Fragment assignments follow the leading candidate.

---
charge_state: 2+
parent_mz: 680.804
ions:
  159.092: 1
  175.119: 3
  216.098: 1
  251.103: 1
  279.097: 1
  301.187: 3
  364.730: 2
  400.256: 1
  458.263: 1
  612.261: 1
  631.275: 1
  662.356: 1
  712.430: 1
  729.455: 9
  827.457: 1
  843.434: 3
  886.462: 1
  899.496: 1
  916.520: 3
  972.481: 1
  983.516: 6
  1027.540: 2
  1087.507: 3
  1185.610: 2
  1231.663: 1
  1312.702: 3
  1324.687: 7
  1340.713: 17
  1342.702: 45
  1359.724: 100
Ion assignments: 301.187: y3 +GPK; 400.256: y4 +V; 843.434: y7 +WEQ; 972.481: y8 +E; 1087.507: y9 +D; 159.092: immonium W
Candidates:
- GSEDEWEQVGPK, probable
PTMs: none; Intensity explained: 6%; Backbone bonds with an ion: 5 of 11; Organism: Mus musculus; Precursor neutral mass: 1359.593 Da; Residues whose order the peaks leave open: G1-E3, W6-Q8, G10-K12

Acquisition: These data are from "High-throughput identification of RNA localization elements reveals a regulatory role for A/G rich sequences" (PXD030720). Species sampled: Mus musculus. The sample: material: RNA pull-down eluate from differentiated neuronal cell lysate; extract: desthiobiotinylated RNA affinity purification. Protein digestion was performed with trypsin. Instrument = Q Exactive HF. Fragments with a clear isotope pattern were recalculated as singly charged ions.